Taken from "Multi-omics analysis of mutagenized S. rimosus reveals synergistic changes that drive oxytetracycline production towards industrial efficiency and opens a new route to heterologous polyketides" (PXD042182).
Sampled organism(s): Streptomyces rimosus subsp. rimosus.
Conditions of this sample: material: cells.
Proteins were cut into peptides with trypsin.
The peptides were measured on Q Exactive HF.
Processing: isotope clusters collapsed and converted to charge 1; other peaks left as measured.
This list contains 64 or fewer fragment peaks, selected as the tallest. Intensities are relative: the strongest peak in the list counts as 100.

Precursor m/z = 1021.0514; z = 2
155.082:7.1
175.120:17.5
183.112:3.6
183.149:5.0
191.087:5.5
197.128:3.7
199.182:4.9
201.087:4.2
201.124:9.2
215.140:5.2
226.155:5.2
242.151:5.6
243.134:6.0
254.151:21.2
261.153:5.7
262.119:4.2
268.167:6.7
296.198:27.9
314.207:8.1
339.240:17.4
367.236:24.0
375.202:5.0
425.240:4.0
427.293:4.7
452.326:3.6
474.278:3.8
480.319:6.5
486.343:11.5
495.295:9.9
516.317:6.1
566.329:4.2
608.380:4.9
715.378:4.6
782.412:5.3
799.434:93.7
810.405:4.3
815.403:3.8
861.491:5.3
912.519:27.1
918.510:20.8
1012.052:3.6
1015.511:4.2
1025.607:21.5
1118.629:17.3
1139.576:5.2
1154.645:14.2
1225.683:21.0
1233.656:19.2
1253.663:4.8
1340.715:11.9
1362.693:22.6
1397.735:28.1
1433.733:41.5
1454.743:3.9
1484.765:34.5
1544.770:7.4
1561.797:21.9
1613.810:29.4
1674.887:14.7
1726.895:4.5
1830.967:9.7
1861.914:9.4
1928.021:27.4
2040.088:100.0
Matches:
* IPGVLQAEDVTGPYDVIVR (near certain)
Molecular formula: C92H149N23O29
Bond coverage: 13 of 18
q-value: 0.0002
Species: Streptomyces rimosus
Fragment ions: 175.120 is y1; 486.343 is y4; 861.491 is y7; 918.510 is y8; 1118.629 is y10; 1233.656 is y11; 1362.693 is y12; 1433.733 is y13; 1561.797 is y14; 1674.887 is y15; 1830.967 is y17; 1928.021 is y18; 268.167 is b3; 367.236 is b4; 480.319 is b5; 608.380 is b6; 1544.770 is y14-NH3; 183.149 is a2; 339.240 is a4; 452.326 is a5; 1012.052 is parent-H2O++; 254.151 is internal-PGV; 495.295 is internal-PGVLQ; 566.329 is internal-PGVLQA
Looks chimeric with: VTIIESGDAELLPGELVER/2 at m/z 1020.55, with 201.124 is b2; 314.207 is b3; 427.293 is b4; 516.317 is y4; 799.434 is y7; 912.519 is y8; 1025.607 is y9; 1154.645 is y10; 1225.683 is y11; 1340.715 is y12; 1397.735 is y13; 1484.765 is y14; 1613.810 is y15; 1726.895 is y16